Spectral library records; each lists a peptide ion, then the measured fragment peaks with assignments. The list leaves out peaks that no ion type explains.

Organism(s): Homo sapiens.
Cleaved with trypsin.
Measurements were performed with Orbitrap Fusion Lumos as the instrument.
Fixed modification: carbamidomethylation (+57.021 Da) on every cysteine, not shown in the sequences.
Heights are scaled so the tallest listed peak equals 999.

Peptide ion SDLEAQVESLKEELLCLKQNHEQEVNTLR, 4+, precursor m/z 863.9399
175.071	252	a_2
175.119	306	y_1
200.103	205	internal-AQ
201.123	184	internal-SL
203.066	398	b_2
215.138	157	internal-TL
229.117	162	internal-DL
243.133	398	internal-LE
316.150	628	b_3
427.182	172	b_4-H2O
445.193	416	b_4
516.229	249	b_5
794.417	210	y_19+++
813.419	180	y_27++++
813.676	166	y_27++++ isotope
813.925	300	y_27++++ 2nd isotope
814.174	180	y_27++++ 3rd isotope
842.934	183	b_15++
859.462	362	y_7
861.120	199	y_21+++
884.939	255	y_14++
904.132	306	y_22+++
904.466	722	y_22+++ isotope
937.153	487	y_23+++
937.490	996	y_23+++ isotope
941.482	186	y_15++
979.841	431	y_24+++
988.506	177	y_8
998.024	205	y_16++
1003.521	999	y_25+++
1046.538	534	y_26+++
1127.066	396	y_18++
1191.119	259	y_19++
1247.666	283	y_20++
1291.168	195	y_21++
1355.697	217	y_22++
P(correct): 99%

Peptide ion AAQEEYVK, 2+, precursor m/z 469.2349
115.087	917	a_2
129.102	175	y_1-H2O
130.086	181	y_1-NH3
136.076	200	imm. Y
143.081	786	b_2
147.113	490	y_1
200.103	177	internal-AQ
228.170	34	y_2-H2O
240.098	30	internal-QE-H2O
241.082	149	internal-EE-H2O
246.181	309	y_2
258.108	93	internal-QE
259.092	78	internal-EE
271.140	98	b_3
293.113	71	internal-EY
329.145	28	internal-AQE
369.140	31	internal-QEE-H2O
387.150	96	internal-QEE
389.192	679	y_6-H2O++
398.197	127	y_6++
404.145	60	internal-EEY-H2O
409.244	343	y_3
422.155	138	internal-EEY
425.202	119	y_7-NH3++
433.716	78	y_7++
520.277	89	y_4-H2O
521.224	42	internal-EEYV
538.287	375	y_4
550.213	92	internal-QEEY
667.329	999	y_5
777.377	232	y_6-H2O
778.362	829	y_6-NH3
795.387	952	y_6
849.399	28	y_7-NH3
866.425	279	y_7
P(correct): 99%